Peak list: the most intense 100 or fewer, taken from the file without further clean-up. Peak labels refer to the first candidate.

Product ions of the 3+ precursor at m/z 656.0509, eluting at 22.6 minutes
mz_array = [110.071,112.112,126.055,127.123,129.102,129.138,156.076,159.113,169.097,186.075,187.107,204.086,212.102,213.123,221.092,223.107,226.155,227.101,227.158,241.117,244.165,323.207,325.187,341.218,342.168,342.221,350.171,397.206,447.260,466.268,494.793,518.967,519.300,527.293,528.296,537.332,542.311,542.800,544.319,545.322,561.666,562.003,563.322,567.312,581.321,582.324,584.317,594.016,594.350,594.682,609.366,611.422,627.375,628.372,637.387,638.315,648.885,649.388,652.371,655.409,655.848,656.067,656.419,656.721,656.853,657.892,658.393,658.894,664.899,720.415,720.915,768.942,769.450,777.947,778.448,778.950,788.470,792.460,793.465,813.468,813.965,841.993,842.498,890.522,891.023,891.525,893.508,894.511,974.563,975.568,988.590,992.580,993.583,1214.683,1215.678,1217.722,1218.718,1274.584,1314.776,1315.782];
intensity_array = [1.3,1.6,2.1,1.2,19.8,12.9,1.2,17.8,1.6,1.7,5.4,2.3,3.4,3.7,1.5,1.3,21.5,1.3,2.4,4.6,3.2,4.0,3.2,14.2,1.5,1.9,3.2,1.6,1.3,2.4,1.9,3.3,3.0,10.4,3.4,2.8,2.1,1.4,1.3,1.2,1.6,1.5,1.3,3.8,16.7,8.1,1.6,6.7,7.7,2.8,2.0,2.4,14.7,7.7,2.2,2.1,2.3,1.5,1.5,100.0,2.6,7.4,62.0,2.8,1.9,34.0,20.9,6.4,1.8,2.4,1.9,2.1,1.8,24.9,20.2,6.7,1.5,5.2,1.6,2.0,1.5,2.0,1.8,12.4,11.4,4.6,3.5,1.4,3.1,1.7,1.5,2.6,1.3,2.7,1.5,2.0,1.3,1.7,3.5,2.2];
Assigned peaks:
- 244.17: y2 +PK
- 341.22: y3 +P
- 567.31: y5 +PE
- 792.46: y7 +PK
- 893.51: y8 +T
- 447.26: y8++
- 992.58: y9 +V
- 1217.72: y11 +PK
- 609.37: y11++
- 1314.78: y12 +P
- 657.89: y12++
- 652.37: b6
- 974.56: b9 +PPK
- 813.47: b15++
- 129.10: y1-H2O
- 226.16: y2-H2O
- 323.21: y3-H2O
- 648.89: y12-H2O++
- 227.16: y2-H2O M+1
- 342.22: y3 M+1
- 649.39: y12-H2O++ M+1
- 658.39: y12++ M+1
- 658.89: y12++ M+2
- 793.47: y7 M+1
- 813.97: b15++ M+1
- 894.51: y8 M+1
- 975.57: b9 M+1
- 993.58: y9 M+1
- 1218.72: y11 M+1
- 1315.78: y12 M+1
Call: VTPKPEPPKVTPKPEPPK
ID confidence: confident
Next best: none in contention
Mods: none | Monoisotopic mass: 1965.1299 Da | Precursor mass error: +0.5 ppm | Explained intensity: 27% | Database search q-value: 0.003 | Order not fixed by the main ion series: V1-E6, P8-K9, P12-K13, P14-E15, P17-K18

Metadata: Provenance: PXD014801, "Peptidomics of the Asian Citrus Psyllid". The sample originates from Diaphorina citri. Take into account that no protease digestion was applied to these peptides. Spectrometer: Orbitrap Fusion Lumos.